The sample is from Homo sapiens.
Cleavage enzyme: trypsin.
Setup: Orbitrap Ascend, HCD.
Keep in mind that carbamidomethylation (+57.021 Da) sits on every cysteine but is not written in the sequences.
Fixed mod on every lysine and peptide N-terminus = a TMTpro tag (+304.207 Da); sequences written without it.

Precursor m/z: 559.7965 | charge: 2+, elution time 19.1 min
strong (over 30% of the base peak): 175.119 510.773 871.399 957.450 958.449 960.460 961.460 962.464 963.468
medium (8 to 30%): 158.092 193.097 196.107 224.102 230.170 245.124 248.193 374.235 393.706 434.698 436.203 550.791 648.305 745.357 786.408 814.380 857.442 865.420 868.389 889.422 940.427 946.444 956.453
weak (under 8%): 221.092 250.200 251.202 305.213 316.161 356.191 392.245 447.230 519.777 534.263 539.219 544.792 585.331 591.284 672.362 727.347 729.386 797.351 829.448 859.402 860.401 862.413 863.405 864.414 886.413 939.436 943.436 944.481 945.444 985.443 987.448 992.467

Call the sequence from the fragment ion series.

The neutral mass of the precursor (m/z 559.7965, 2+) is 1117.578 Da.

Start at 19.018 (water plus a proton) and follow the y series from the C-terminus:
y1 175.119: +156.101 = R
y? 447.230: +272.111 = an unread stretch
y? 534.263: +87.033 = S
y? 591.284: +57.021 = G
y? 648.305: +57.021 = G
y? 745.357: +97.052 = P
From the last y ion to the whole peptide (MH+): 373.23 = S(-18.01) with the terminal +304.21

Take a proton (1.007) as the start and read the b series from the N-terminus:
b1 374.235: +373.228 = S(-18.01) with the terminal +304.21
b? 585.331: +211.096 = tentatively N + P, order unknown
b? 672.362: +87.031 = S
b? 729.386: +57.024 = G
b? 786.408: +57.022 = G
b? 857.442: +71.034 = A
b? 944.481: +87.039 = S
How far from the last b ion to MH+ minus water? 156.09 = R

We match the spectrum to S[Dehydrated]PGGSGGASR, calculated mass 1117.580 Da.

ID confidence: probable, 90%
Marked peaks: y1 (175.119) | y8 (648.305) | y9 (745.357) | precursor-H2O++ (550.791) | b1 (374.235) | b8 (857.442) | b7 (786.408) | y1-NH3 (158.092) | y2-NH3 (245.124) | y5 (447.230) | b9 (944.481) | y7 (591.284) | cleaved tag (305.213) | b5 (672.362) | y6 (534.263) | a8 (829.448) | b6 (729.386) | b4 (585.331) | y9-H2O (727.347) | y3-NH3 (316.161)